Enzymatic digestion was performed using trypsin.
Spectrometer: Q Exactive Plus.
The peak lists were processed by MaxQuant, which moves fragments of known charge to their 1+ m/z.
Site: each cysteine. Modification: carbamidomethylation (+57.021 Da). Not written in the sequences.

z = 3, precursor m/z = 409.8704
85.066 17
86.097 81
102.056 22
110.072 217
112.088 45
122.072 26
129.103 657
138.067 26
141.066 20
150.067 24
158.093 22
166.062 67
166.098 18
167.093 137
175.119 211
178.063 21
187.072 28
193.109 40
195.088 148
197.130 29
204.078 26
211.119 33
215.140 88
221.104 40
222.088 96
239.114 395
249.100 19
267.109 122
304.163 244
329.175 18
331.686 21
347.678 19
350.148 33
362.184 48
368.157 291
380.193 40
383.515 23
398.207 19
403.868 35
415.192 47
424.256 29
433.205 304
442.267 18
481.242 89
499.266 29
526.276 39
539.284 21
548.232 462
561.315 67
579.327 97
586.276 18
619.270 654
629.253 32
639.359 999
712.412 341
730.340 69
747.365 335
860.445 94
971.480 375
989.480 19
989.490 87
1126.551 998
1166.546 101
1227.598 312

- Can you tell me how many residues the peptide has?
  10 residues in total.

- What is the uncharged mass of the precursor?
  1226.589 Da, which is the difference m/z − 1.00728 multiplied by 3.

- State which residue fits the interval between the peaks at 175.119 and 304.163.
  They sit 129.044 apart, and that matches glutamate (E) (residue mass 129.043).

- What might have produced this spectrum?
  THELKADEER (confident)

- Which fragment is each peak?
    175.12 y1 +R
  304.16 y2 +E
  433.21 y3 +E
  548.23 y4 +D
  619.27 y5 +A
  747.37 y6 +K
  860.45 y7 +L
  989.49 y8 +E
  1126.55 y9 +H
  239.11 b2 +TH
  368.16 b3 +E
  481.24 b4 +L
  398.21 b7++ +KAD
  158.09 y1-NH3
  415.19 y3-H2O
  730.34 y6-NH3
  971.48 y8-H2O
  221.10 b2-H2O
  350.15 b3-H2O
  331.69 b6-H2O++
  211.12 a2
  403.87 parent-H2O+++
  1227.60 parent
  187.07 int(AD)
  249.10 int(HE-H2O)
  267.11 int(HE)
  362.18 int(HEL-H2O)
  380.19 int(HEL)
  442.27 int(ELKA)
  86.10 immonium L/I
  102.06 immonium E
  110.07 immonium H
  112.09 immonium R-NH3

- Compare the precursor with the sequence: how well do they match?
  Taking 409.8703 as the calculated m/z, the error equals +0.2 ppm.

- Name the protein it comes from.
  Trigger factor (tig, A0AB37VSJ5), residues 357 to 366.

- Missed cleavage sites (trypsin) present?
  Missed cleavages: 1; C-terminal to K5.